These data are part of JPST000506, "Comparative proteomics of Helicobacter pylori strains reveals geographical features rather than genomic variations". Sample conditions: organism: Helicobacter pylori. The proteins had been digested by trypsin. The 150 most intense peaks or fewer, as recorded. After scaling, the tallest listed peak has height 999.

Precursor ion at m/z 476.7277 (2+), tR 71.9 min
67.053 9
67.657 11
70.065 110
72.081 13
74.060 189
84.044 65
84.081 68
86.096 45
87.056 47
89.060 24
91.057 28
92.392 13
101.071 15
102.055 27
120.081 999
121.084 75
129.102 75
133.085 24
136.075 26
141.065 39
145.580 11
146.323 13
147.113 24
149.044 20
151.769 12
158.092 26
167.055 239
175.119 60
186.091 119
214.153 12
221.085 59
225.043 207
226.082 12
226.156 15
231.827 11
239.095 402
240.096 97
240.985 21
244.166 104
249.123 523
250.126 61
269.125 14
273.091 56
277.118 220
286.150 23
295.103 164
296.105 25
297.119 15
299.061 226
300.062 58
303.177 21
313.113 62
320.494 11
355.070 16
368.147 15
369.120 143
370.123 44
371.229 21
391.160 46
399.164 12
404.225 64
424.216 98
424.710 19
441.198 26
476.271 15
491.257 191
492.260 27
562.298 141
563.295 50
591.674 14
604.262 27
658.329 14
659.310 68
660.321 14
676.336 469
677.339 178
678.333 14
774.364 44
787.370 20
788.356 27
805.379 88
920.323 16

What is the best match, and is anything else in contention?
FENASTQR 0.99

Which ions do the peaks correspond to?
120.081 -> F immonium, 249.123 -> a2, 676.336 -> y6, 277.118 -> b2, 491.257 -> y4, 74.060 -> T immonium, 677.339 -> y6 13C, 562.298 -> y5, 805.379 -> y7, 121.084 -> F immonium 13C, 659.310 -> y6-NH3, 84.044 -> E-H2O immonium, 404.225 -> y3, 250.126 -> a2 13C, 175.119 -> y1, 87.056 -> N immonium, 391.160 -> b3, 788.356 -> y7-NH3, 492.260 -> y4 13C, 102.055 -> E immonium, 158.092 -> y1-NH3, 286.150 -> y2-NH3, 303.177 -> y2, 787.370 -> y7-H2O, 101.071 -> Q immonium, 658.329 -> y6-H2O

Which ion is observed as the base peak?
The ion observed at m/z 120.081 is F immonium. It represents the immonium ion of phenylalanine.